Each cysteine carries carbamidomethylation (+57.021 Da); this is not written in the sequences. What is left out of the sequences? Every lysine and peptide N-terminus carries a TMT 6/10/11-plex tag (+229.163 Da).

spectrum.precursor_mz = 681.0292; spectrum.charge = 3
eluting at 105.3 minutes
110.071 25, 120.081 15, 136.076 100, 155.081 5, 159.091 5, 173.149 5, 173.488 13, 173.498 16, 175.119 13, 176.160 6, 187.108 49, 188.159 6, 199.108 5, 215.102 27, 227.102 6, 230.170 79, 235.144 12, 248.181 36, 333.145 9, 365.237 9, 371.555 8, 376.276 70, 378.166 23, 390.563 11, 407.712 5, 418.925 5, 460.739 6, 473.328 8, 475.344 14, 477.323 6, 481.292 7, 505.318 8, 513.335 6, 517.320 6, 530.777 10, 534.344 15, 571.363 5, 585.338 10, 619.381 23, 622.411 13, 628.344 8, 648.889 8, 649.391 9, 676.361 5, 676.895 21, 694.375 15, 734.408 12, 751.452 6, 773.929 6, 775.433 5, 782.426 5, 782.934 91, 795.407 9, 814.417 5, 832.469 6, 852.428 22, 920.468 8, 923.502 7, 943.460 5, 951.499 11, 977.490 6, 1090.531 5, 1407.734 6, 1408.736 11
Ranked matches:
#1 TVSYN(+0.98)GVLGPECGTK (confident)
Modified residues: deamidation on N5
Elemental formula: C83[13C]8H147N19[15N]2O29S
Error: +2.7 ppm
Explained intensity: 37%
From protein: Protein-glutamine gamma-glutamyltransferase 2 (TGM2, A0A0B8RZZ6)
Position in protein: 513-527
Protein's organism: Sus scrofa
Neutral mass: 2040.066 Da
Order not fixed by the main ion series: T1-S3, Y4-N5, P10-E11
Fragment assignments: y1 376.276, y2 477.323, y3 534.344, y4 694.375, y6 920.468, y6²⁺ 460.739, y7 977.490, b3 517.320, b5 795.407, b6 852.428, b7 951.499, y4-H2O 676.361, a7 923.502, immonium Y 136.076, intact tag 230.170

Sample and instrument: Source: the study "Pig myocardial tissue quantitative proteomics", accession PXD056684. The specimen is from Sus scrofa domesticus. Peptides were generated by digestion with trypsin. Mass spectrometer: Orbitrap Fusion. Fragmentation method: HCD.